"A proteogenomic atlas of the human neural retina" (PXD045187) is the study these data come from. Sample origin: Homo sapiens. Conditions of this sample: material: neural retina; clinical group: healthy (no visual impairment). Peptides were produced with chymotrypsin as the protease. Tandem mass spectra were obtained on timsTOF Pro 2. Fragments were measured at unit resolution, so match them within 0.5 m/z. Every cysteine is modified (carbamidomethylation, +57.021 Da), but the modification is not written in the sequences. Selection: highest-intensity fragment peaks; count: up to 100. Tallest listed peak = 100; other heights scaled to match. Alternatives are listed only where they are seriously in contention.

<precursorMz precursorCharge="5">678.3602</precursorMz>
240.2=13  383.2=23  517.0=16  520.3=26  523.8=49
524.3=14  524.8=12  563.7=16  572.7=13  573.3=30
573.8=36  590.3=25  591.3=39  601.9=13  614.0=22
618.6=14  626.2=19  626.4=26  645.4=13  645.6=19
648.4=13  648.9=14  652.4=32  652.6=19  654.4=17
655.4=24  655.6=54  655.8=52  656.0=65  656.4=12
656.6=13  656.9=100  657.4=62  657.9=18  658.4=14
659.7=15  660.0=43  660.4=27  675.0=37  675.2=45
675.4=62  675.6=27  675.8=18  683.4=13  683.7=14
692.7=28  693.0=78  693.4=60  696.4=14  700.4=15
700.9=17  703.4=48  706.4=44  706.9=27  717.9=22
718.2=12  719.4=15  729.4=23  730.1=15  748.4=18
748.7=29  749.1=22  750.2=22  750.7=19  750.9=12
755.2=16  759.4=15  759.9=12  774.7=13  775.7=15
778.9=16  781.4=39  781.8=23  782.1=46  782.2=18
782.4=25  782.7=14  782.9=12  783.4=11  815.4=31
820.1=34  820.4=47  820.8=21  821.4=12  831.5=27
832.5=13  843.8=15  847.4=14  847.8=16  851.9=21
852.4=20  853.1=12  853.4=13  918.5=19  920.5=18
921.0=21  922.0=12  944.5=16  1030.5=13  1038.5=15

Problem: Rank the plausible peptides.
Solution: DFKEKAQAKVGSLDNAHHVPGGGNVKIDSQKL
Confidence in the match: secure, 99%
Lower-ranked matches: none in contention

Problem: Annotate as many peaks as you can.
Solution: 520.3 -> b4 | 523.8 -> b9 2+ | 573.3 -> b10 2+ or y5-NH3 | 590.3 -> y5 | 645.6 -> b12 2+ | 648.4 -> b5 | 656.9 -> y13 2+ or y19-H2O 3+ | 660.0 -> b18 3+ | 675.0 -> parent-H2O 5+ | 703.4 -> y6 | 706.4 -> y14 2+ | 719.4 -> b6 | 781.4 -> y23 3+ | 820.4 -> b24 3+ | 831.5 -> y7 | 832.5 -> y7 M+1 | 847.4 -> b7 | 851.9 -> b16 2+ | 918.5 -> b8 | 920.5 -> b17 2+ | 1038.5 -> b19 2+

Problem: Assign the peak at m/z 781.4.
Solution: The signal at m/z 781.4 corresponds to y23 3+, namely the last 23 residues (VGSLDNAHHVPGGGNVKIDSQKL), charge 3+.

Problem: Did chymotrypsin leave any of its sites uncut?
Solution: It contains 2, located after F2 and L13.